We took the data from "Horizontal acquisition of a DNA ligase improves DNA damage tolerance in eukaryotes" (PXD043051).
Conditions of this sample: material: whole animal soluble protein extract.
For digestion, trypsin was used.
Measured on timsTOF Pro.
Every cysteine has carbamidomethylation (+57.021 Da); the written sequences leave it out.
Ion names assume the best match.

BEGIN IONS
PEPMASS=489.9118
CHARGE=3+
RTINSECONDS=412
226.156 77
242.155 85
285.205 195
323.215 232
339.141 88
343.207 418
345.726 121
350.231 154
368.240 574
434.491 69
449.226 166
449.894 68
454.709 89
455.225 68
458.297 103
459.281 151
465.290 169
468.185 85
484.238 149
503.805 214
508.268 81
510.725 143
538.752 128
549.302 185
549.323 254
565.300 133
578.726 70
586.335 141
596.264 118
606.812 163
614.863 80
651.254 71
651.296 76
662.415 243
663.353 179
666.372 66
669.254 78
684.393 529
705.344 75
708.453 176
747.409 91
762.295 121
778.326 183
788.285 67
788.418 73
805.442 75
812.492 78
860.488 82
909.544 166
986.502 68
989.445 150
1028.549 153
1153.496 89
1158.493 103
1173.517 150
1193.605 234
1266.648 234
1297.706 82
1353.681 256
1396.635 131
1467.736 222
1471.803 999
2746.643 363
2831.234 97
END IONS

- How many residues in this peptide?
  The peptide has 13 residues.

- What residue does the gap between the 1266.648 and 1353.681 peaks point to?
  The peaks are 87.033 apart, matching serine (S) with residue mass 87.032.

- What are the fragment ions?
  549.323 y5+, 662.415 y6+, 1028.549 y9+, 565.300 y10++, 1266.648 y11+, 1353.681 y12+, 339.141 b3+, 669.254 b6+, 510.725 b9++, 651.254 b6-H2O+, 596.264 b11-NH3++, 484.238 precursor-NH3+++

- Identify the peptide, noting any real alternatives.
  NSHTNDHLTSTLK (firm, 99%)